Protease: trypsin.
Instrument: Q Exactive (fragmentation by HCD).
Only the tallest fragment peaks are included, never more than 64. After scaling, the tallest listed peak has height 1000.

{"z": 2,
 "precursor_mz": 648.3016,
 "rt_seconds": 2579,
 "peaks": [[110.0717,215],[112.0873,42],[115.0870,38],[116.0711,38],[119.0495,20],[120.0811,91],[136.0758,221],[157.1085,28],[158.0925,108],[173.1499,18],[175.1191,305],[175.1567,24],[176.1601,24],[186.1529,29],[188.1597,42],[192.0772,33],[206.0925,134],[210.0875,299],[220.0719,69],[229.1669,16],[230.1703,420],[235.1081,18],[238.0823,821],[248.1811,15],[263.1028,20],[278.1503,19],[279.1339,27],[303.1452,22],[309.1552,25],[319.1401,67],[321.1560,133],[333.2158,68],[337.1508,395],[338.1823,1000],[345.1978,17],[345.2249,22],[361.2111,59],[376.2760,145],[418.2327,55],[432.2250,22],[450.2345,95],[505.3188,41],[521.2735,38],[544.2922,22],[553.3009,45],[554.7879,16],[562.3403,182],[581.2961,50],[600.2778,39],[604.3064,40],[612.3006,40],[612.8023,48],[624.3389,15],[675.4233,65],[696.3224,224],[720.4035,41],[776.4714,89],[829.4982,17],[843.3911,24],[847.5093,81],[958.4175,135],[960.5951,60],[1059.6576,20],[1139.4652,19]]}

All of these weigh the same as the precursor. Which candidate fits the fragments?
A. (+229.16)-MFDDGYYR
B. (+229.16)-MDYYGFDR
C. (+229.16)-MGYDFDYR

Selected: C, (+229.16)-MGYDFDYR. Ion types: b and y; matched: 5 for A, 2 for B and 9 for C.

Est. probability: 0.99
Peak annotations:
ion	m/z
y2	338.1823
whole tag	230.1703
y1	175.1191
b4	696.3224
imm. Y	136.0758
b6	958.4175
y2-NH3	321.1560
y1-NH3	158.0925
imm. F	120.0811
a1	333.2158
b1	361.2111
b2	418.2327
b3	581.2961
a3	553.3009
imm. R-NH3	112.0873
y4	600.2778
y1-H2O	157.1085
b5	843.3911